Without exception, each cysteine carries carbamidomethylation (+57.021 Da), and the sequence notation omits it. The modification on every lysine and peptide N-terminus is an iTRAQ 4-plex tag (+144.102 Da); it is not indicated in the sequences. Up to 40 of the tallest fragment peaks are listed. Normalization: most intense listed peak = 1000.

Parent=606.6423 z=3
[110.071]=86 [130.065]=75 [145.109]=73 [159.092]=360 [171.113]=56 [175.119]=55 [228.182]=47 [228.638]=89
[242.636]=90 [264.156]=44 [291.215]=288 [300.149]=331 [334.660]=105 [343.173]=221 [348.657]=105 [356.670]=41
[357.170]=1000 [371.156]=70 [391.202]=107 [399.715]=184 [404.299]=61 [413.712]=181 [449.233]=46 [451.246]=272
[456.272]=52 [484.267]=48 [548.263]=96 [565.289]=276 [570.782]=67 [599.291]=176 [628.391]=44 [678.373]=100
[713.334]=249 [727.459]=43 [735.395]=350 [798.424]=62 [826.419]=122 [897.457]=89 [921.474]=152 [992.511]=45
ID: TTHDNLAWGLNCK
Confidence: secure
Modifications: only the fixed ones | Precursor error: -4.6 ppm | Matched intensity: 80% | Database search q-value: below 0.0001 | From protein: Tektin-like protein 1 (Tektl1, Q9D4K7) | Residues: 438-450 | Organism: Mus musculus | Observed mass: 1816.905 Da | Order not fixed by the main ion series: T1-H3
Annotation: 110.071 imm. H, 145.109 whole tag, 159.092 imm. W, 171.113 GL internal, 242.636 b_3^2, 291.215 y_1, 300.149 b_4^2, 348.657 b_5-NH3^2, 357.170 b_5^2, 413.712 b_6^2, 449.233 b_7^2, 451.246 y_2, 456.272 a_3, 484.267 b_3, 548.263 y_3-NH3, 565.289 y_3, 570.782 b_9^2, 599.291 b_4, 678.373 y_4, 713.334 b_5, 735.395 y_5, 798.424 a_6, 826.419 b_6, 897.457 b_7, 921.474 y_6, 992.511 y_7

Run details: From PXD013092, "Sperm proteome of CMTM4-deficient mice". Taxonomy: Mus musculus. Experimental condition: material: sperm; itraq mix: Cmtm4 knockout and wild type. Cleaved with trypsin. Measurements were performed with Q Exactive as the instrument.